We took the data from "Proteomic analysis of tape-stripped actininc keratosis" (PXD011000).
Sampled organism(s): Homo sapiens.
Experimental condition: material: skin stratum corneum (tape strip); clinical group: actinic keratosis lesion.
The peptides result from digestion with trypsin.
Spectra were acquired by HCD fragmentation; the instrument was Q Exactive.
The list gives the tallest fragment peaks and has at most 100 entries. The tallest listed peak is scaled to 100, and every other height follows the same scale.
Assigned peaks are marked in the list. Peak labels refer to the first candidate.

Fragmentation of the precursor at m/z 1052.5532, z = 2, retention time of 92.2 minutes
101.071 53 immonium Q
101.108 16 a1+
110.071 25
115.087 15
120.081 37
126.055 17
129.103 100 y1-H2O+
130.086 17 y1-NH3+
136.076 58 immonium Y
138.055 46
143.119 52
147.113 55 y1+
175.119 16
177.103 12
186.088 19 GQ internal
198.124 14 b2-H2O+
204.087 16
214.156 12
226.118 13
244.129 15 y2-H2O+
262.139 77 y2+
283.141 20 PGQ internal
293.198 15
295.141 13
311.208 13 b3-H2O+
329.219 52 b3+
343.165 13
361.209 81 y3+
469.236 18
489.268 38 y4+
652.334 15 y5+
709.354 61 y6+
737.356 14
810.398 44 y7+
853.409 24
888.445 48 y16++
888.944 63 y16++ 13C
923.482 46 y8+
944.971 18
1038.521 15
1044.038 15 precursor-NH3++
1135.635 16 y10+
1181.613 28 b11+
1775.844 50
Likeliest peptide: KSLPGQNEDLVLTGYQVDK
Probability correct: 99%
Also possible: nothing close
Modifications: none; Calculated monoisotopic mass: 2103.0848 Da; Bond coverage: 10 of 18; Termini: one end was not made by the enzyme; Order taken from the database: K1-L3, P4-D9, L10-V11